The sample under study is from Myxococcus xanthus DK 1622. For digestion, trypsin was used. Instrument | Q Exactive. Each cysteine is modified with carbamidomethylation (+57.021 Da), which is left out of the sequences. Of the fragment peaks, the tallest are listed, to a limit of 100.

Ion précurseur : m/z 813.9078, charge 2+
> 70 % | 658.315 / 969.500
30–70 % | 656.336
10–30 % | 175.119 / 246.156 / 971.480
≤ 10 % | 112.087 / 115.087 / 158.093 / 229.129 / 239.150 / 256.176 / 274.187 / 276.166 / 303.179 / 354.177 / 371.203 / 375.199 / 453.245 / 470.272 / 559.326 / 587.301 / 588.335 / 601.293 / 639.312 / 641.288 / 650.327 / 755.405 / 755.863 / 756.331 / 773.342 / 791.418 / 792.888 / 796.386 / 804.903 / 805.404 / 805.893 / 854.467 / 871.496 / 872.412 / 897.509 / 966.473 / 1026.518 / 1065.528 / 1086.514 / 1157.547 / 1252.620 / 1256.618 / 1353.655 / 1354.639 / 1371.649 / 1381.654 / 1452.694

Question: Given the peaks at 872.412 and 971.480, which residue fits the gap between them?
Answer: Gap of 99.068 observed, consistent with residue mass 99.068 for valine (V).

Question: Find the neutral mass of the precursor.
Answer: M = (m/z − 1.00728) × 2 = 1625.801 Da.

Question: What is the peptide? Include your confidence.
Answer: VRDVADVVDGPEEAR
Match probability: 0.99

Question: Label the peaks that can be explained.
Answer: 112.087 -> imm R-NH3; 158.093 -> y1-NH3; 175.119 -> y1; 229.129 -> y2-NH3; 239.150 -> b2-NH3; 246.156 -> y2; 256.176 -> b2; 354.177 -> b3-NH3; 371.203 -> b3; 375.199 -> y3; 453.245 -> b4-NH3; 470.272 -> b4; 601.293 -> y5; 639.312 -> b6-NH3; 641.288 -> y6-NH3; 656.336 -> b6; 658.315 -> y6; 755.405 -> b7; 755.863 -> y14-NH3^2+; 773.342 -> y7; 804.903 -> precursor-H2O^2+; 805.404 -> precursor-H2O^2+ M+1; 854.467 -> b8; 872.412 -> y8; 969.500 -> b9; 971.480 -> y9; 1026.518 -> b10; 1086.514 -> y10; 1157.547 -> y11; 1252.620 -> b12; 1256.618 -> y12; 1371.649 -> y13; 1381.654 -> b13; 1452.694 -> b14

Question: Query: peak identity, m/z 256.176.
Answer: m/z 256.176: b2, the first 2 residues (VR), charge 1+.